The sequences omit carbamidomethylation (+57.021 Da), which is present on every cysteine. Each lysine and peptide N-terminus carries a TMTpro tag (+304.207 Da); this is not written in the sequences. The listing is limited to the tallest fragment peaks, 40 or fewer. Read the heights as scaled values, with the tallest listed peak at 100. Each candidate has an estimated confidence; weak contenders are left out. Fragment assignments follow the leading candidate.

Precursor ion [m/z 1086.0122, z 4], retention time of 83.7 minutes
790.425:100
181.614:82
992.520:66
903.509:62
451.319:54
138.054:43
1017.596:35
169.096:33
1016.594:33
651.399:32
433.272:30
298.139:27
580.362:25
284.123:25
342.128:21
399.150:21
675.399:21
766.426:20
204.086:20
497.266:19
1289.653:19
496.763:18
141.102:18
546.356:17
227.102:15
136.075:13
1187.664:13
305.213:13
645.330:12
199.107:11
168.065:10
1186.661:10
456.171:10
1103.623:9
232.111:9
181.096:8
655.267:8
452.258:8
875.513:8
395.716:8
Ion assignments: 136.075 -> immonium Y, 141.102 -> internal PA-CO, 169.096 -> internal PA, 199.107 -> internal EP-CO, 227.102 -> internal EP, 284.123 -> internal PGE, 298.139 -> internal EPA, 305.213 -> whole tag, 342.128 -> internal PED, 399.150 -> internal PGED, 433.272 -> b1, 451.319 -> y1, 456.171 -> internal PGEDG, 496.763 -> y6^2+, 497.266 -> y6^2+ 13C, 546.356 -> b2, 580.362 -> y2, 645.330 -> y9^2+, 651.399 -> y3, 675.399 -> b3, 766.426 -> y4, 790.425 -> b4, 875.513 -> a5, 903.509 -> b5, 992.520 -> y6, 1016.594 -> b6, 1017.596 -> b6 13C, 1103.623 -> b7, 1186.661 -> b8-H2O, 1187.664 -> b8-H2O 13C, 1289.653 -> y9
ID: QLEDILSTYCVDNNQGGPGEDGAQGEPAEPEDAEK
ID confidence: 0.90
Mods: only the fixed ones | Chemical formula: C169[13C]14H284N44[15N]4O71S | Precursor error: +0.9 ppm | Share of listed intensity explained: 80% | Bonds covered: 13 of 34 | Measured neutral mass: 4340.020 Da | Order not fixed by the main ion series: T8-E26, P27-E29, P30-E31

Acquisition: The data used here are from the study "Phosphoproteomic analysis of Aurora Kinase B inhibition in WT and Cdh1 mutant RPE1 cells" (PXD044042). The sample derives from Homo sapiens. The sample: strain: RPE1; material: cells; tmt mix: wild type and Cdh1 mutant, barasertib and untreated. The protease here was trypsin. Which instrument and fragmentation? Orbitrap Eclipse and HCD.